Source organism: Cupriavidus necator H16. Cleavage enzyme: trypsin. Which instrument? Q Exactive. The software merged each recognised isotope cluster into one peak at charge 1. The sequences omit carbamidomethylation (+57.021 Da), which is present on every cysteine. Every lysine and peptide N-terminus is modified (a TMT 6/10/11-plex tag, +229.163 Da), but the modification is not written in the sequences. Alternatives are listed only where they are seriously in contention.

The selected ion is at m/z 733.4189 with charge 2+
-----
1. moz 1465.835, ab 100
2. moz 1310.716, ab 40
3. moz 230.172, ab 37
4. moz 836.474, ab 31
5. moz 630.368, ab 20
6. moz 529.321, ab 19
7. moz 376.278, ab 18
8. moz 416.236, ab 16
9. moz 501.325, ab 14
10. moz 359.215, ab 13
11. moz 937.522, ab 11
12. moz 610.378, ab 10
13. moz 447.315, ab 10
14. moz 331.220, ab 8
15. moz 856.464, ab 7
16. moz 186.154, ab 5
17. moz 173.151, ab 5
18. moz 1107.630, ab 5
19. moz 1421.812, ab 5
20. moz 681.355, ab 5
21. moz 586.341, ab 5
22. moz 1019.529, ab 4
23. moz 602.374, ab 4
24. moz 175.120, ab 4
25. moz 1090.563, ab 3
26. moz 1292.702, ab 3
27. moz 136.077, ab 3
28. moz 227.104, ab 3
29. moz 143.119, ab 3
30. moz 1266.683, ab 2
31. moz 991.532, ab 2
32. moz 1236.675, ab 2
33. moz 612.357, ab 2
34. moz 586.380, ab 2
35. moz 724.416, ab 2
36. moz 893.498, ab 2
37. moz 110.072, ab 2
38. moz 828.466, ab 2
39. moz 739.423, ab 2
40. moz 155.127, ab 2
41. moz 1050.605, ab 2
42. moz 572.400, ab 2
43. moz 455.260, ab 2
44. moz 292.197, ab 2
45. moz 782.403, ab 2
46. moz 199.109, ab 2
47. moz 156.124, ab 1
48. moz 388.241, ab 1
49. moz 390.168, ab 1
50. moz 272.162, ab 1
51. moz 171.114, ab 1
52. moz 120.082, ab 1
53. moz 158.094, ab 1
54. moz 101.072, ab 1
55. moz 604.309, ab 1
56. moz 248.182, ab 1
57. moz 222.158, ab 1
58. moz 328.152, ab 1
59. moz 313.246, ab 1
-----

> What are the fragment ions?
mz,ion
136.077,Y immonium
143.119,internal-GI-CO
171.114,internal-GI
199.109,internal-TP
227.104,internal-PE
230.172,whole tag
272.162,internal-GIT
328.152,internal-TPE
331.220,a1
359.215,b1
376.278,y1
388.241,a2
390.168,internal-PEY
416.236,b2
447.315,y2
501.325,a3
529.321,b3
602.374,a4
610.378,y3
612.357,b4-H2O
630.368,b4
724.416,parent-H2O++
739.423,y4
828.466,a6
836.474,y5
856.464,b6
937.522,y6
991.532,a7
1019.529,b7
1050.605,y7
1090.563,b8
1107.630,y8
1465.835,parent

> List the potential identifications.
- EGITPEYAK, 99%

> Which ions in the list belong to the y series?
y1, y2, y3, y4, y5, y6, y7 and y8.